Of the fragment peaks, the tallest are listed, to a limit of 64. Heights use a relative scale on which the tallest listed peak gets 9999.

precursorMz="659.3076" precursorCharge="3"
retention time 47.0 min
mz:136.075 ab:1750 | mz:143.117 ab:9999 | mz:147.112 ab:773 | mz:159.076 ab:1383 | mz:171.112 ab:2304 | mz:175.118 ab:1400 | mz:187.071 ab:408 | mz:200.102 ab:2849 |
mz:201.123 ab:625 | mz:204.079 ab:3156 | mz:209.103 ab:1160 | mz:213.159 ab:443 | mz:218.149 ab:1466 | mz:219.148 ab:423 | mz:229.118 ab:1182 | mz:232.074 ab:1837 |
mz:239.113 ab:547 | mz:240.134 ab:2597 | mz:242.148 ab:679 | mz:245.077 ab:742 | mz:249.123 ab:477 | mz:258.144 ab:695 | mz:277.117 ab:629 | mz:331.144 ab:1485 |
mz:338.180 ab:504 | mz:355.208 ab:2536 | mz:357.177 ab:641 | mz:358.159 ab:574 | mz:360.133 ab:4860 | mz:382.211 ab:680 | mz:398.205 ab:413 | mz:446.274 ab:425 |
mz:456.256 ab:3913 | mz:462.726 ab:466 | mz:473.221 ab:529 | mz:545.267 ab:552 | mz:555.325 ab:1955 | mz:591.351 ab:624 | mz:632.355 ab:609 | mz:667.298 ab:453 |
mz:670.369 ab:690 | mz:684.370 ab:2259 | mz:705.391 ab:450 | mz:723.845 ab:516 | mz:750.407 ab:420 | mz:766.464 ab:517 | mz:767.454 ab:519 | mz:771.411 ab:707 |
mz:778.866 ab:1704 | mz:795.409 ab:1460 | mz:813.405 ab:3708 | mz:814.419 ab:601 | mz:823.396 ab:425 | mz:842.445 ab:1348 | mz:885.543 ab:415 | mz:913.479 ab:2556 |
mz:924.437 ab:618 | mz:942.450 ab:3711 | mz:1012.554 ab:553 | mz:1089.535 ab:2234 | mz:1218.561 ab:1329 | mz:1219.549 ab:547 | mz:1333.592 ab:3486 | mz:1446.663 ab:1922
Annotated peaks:
  143.12 a2
  147.11 y1
  171.11 b2
  200.10 internal-AQ
  201.12 y2-NH3
  204.08 internal-C[Carbamidomethyl]A-CO
  209.10 internal-HA
  218.15 y2
  229.12 internal-LD
  232.07 internal-C[Carbamidomethyl]A
  239.11 internal-TH
  242.15 internal-QL
  245.08 internal-DE
  249.12 internal-EF-CO
  277.12 internal-EF
  331.14 b3
  338.18 y3-NH3
  355.21 y3
  357.18 internal-QLD
  358.16 internal-LDE
  360.13 internal-C[Carbamidomethyl]AQ
  398.21 y7-H2O++
  456.26 y4
  462.73 y8-H2O++
  545.27 y9++
  555.33 y5
  667.30 y11++
  684.37 y6
  723.85 y12++
  778.87 y13-H2O++
  795.41 y7-H2O
  813.41 y7
  823.40 y14++
  924.44 y8-H2O
  942.45 y8
  1089.54 y9
  1218.56 y10
  1333.59 y11
  1446.66 y12
Best hit: AVC[Carbamidomethyl]AQLDEFEEEVTHAK
How sure: 99%
Also possible: none
Chemical formula: C84H130N22O31S
Precursor mass error: +0.8 ppm
Backbone bonds with an ion: 14 of 16
Organism: Toxoplasma gondii
Neutral mass: 1974.901 Da
Residues whose order the peaks leave open: A1-V2, A4-Q5

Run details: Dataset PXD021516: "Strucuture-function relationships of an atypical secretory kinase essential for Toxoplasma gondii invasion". Source species: Toxoplasma gondii GT1. Enzymatic digestion was performed using trypsin. Spectra from Q Exactive Plus.